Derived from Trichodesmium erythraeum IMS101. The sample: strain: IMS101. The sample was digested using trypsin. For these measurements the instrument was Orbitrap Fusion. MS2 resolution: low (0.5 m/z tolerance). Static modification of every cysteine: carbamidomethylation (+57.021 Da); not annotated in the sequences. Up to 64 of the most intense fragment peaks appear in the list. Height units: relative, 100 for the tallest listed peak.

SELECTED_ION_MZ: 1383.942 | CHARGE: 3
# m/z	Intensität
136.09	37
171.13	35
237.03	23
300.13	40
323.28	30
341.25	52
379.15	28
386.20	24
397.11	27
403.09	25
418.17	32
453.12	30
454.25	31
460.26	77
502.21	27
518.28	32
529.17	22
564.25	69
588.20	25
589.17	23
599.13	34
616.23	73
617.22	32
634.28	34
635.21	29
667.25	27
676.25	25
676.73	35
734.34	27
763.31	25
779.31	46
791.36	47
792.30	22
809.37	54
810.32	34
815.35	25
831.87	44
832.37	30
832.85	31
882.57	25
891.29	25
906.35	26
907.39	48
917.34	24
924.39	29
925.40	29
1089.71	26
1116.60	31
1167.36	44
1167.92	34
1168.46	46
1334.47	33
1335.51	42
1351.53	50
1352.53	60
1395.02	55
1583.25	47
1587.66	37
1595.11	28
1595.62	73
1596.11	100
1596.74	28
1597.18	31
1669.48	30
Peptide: YTNNASYFPGFTPQIDMFYETPVDGSPADDSFDRER [90%]
Mods: none; Monoisotopic mass: 4148.8011 Da; Explained intensity: 27%; Backbone bonds with an ion: 10 of 35; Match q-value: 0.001; Taxon: Trichodesmium erythraeum
Fragment matches: immonium Y 136.09 | a2 237.03 | b3 379.15 | y3 460.26 | b5 564.25 | y12++ 676.25 | y6 809.37 | y6 isotope 810.32 | y15++ 831.87 | y16++ 882.57 | y7-H2O 906.35 | y7 924.39 | y20++ 1167.92 | y12 1351.53 | y28++ 1595.62